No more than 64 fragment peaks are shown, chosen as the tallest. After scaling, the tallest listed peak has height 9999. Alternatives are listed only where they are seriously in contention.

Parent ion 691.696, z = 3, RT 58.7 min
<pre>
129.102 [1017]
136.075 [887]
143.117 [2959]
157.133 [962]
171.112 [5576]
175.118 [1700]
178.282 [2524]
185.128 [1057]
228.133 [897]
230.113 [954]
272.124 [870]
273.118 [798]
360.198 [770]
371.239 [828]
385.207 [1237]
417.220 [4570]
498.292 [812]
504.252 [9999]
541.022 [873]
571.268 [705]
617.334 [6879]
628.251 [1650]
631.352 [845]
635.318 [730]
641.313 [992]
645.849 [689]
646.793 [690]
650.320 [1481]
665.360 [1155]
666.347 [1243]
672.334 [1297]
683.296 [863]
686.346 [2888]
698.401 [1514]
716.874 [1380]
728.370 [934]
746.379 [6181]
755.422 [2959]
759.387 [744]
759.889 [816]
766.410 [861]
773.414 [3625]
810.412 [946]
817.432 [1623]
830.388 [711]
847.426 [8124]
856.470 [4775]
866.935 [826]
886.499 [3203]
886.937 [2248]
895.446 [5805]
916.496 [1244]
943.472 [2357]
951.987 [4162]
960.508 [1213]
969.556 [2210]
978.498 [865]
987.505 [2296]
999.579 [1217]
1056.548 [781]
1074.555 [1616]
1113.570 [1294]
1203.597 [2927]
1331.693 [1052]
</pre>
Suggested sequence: VALGNTWKENLTELSGGQR, very strong
Mods: none
Calculated mass: 2072.0651 Da
Share of listed intensity explained: 62%
Bonds covered: 16 of 18
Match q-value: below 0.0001
Protein match: Structural maintenance of chromosomes protein 2 (SMC2, O95347)
Taxon: Homo sapiens
Precursor neutral mass: 2072.066 Da
Fragment annotation:
ion	m/z
a2	143.117
internal-AL-CO	157.133
b2	171.112
y1	175.118
internal-AL	185.128
internal-NL	228.133
internal-GNT	273.118
y3	360.198
y4	417.220
y5	504.252
y6	617.334
y12^2	666.347
y7-H2O	728.370
y7	746.379
y13^2	759.387
y13^2 M+1	759.889
y8	847.426
y15^2	866.935
y16-NH3^2	886.937
y16^2	895.446
y9-NH3	943.472
y17^2	951.987
y9	960.508
y18-H2O^2	978.498
y18^2	987.505
y10-H2O	1056.548
y10	1074.555
b10	1113.570
y11	1203.597
y12	1331.693

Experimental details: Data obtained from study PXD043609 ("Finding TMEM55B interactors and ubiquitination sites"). This sample is of Homo sapiens origin. Sample details: strain: U2OS; material: cells; genotype: overexpression of TMEM55B-GFP; extract: GFP immunoprecipitation, gel bands. Digested with trypsin. Recorded with HCD fragmentation (instrument: Orbitrap Fusion Lumos).